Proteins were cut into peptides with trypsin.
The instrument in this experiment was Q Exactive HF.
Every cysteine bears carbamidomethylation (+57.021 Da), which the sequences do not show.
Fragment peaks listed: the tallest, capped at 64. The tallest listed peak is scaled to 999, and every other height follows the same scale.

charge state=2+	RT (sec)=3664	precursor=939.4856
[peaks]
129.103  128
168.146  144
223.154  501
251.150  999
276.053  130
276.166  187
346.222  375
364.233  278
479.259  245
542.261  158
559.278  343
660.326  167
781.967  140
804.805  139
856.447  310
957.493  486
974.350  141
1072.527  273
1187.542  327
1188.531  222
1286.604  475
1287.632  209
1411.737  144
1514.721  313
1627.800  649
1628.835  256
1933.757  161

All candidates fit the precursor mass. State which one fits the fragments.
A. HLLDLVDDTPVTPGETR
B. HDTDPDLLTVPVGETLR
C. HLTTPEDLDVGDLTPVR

Candidate A. How many b and y ions match? 13 for A, 0 for B and 2 for C.

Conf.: high, 99%
Peak annotations: 223.154: a2 | 251.150: b2 | 276.166: y2 | 346.222: b3-H2O | 364.233: b3 | 479.259: b4 | 542.261: y5-NH3 | 559.278: y5 | 660.326: y6 | 856.447: y8 | 957.493: y9 | 1072.527: y10 | 1187.542: y11 | 1286.604: y12 | 1514.721: y14 | 1627.800: y15